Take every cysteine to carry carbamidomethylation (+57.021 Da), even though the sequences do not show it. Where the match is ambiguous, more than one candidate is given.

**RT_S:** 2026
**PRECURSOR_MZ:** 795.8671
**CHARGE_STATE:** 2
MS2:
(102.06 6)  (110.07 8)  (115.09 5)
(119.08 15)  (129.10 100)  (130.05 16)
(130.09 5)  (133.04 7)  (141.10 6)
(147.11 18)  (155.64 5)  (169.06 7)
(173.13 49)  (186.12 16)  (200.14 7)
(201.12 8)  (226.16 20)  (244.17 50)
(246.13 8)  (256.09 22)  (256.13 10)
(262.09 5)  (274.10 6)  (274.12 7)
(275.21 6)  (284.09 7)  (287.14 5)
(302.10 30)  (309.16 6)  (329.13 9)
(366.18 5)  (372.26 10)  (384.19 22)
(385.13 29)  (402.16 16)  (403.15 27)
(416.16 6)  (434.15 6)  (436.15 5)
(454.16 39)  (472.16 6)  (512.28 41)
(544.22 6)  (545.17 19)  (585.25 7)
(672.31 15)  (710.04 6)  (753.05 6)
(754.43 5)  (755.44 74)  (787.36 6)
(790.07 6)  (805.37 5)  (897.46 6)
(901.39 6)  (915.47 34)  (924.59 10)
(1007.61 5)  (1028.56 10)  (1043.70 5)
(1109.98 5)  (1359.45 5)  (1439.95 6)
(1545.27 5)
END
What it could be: {"[Acetyl]-SGDTCLCPASGAKPK": "99%"}
Modified residues: acetylation on the N-terminus
Chemical formula: C64H107N19O24S2
Monoisotopic mass: 1589.7178 Da
Share of listed intensity explained: 62%
Bonds covered: 9 of 14
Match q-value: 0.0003
Protein: BTB/POZ domain-containing adapter for CUL3-mediated RhoA degradation protein 2 (Tnfaip1, O70479)
Residues: 2-16
Organism: Mus musculus
Observed mass: 1589.720 Da
Stretches of unproven order: G2-D3, P8-A12
Assigned peaks: 129.10: y1-H2O | 755.44: y8 | 244.17: y2 | 512.28: internal-PASGAK | 915.47: y9 | 302.10: b3 | 385.13: b4-H2O | 403.15: b4 | 384.19: internal-PASGA | 226.16: y2-H2O | 545.17: b5-H2O | 147.11: y1 | 130.05: b1 | 372.26: y3 | 1028.56: y10 | 256.13: internal-PAS | 329.13: internal-CPA | 284.09: b3-H2O | 133.04: imm C(cam) | 169.06: b2-H2O | 274.10: a3 | 416.16: internal-CPAS | 434.15: internal-CLC | 897.46: y9-H2O | 102.06: a1 | 287.14: internal-ASGA | 130.09: y1-NH3

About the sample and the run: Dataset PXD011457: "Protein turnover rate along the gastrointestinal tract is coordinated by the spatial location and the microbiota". This one is from Mus musculus. Digest: trypsin. Fragmentation by HCD.